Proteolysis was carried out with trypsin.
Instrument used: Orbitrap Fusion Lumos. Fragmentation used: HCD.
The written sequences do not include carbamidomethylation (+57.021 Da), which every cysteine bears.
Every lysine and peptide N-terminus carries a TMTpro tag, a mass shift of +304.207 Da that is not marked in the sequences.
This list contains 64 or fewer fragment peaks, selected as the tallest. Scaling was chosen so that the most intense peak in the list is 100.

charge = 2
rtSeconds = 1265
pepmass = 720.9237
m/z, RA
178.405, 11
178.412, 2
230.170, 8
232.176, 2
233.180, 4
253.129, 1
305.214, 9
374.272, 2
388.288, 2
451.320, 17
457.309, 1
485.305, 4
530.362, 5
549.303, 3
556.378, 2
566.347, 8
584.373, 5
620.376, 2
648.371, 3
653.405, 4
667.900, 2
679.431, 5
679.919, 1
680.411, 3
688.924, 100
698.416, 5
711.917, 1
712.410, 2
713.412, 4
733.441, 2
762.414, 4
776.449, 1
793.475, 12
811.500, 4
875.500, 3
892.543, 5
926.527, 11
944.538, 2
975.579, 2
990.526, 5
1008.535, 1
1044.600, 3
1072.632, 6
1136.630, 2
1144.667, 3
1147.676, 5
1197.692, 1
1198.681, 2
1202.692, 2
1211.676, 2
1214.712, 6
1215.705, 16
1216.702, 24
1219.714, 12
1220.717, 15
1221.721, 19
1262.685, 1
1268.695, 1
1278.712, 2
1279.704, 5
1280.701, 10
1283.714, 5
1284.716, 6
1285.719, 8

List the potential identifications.
- PM(ox)VNLDK, probability 0.98

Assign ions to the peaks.
precursor-CH4SO++ (688.92), y1 (451.32), y4 (793.48), b6-CH4SO (926.53), whole tag (305.21), y2 (566.35), b3-CH4SO (584.37), y3 (679.43), b6 (990.53), b4-CH4SO (698.42), y5 (892.54), b2-CH4SO (485.31), b5-CH4SO (811.50), b4 (762.41), b2 (549.30), b3 (648.37), b5 (875.50), a3 (620.38), precursor-NH3++ (712.41), y6-CH4SO (975.58), a1 (374.27), precursor-H2O++ (711.92), y4-NH3 (776.45)

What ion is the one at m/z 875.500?
The annotation at m/z 875.500 is b5, which stands for the first 5 residues (PMVNL), charge 1+.

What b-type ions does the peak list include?
b2, b3, b4, b5 and b6.

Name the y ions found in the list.
y1, y2, y3, y4 and y5.

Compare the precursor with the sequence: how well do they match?
Calculated m/z 720.9224 implies an error of +1.7 ppm.